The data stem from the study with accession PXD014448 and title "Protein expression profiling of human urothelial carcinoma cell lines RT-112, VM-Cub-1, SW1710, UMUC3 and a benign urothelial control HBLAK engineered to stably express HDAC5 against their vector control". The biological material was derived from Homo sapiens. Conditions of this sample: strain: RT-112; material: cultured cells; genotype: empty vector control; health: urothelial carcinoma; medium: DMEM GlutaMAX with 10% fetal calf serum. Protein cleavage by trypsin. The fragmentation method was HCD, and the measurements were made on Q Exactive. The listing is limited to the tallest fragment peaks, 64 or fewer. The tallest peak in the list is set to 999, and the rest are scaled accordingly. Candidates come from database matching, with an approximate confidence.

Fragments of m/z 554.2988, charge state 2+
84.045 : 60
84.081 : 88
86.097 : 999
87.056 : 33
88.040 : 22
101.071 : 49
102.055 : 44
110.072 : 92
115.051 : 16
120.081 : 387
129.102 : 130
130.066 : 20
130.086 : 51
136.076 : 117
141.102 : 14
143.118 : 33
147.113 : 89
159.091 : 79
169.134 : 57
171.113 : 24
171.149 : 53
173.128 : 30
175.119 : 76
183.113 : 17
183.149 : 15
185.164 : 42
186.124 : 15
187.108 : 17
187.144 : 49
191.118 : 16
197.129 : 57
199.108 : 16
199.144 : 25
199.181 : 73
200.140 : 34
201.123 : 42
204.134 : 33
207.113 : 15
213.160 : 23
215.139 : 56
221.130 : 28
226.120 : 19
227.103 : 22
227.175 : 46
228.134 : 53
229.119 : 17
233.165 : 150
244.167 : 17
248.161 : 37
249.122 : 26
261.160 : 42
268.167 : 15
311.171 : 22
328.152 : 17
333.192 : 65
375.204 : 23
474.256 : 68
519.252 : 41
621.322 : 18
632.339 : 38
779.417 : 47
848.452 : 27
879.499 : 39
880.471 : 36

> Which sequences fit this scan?
GGLTFIGEWK
Estimated confidence: 0.99
Lower-ranked matches: none close

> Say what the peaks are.
imm. E-H2O (84.05), imm. K-NH3 (84.08), imm. L/I (86.10), a2 (87.06), imm. E (102.06), b2 (115.05), imm. F (120.08), y1-H2O (129.10), y1-NH3 (130.09), int GL-CO (143.12), y1 (147.11), imm. W (159.09), int GL (171.11), int LT-CO (187.14), int LT-H2O (197.13), a3 (200.14), int LT (215.14), int TF-CO (221.13), b3 (228.13), int TF (249.12), b4-H2O (311.17), y2 (333.19), y4 (519.25), y5 (632.34), y6 (779.42), y7 (880.47)
Another precursor seems to contribute: FINLFPETK (2+, m/z 554.81): y2 (248.16), b2 (261.16), b3 (375.20), y4 (474.26), y5 (621.32), y7 (848.45)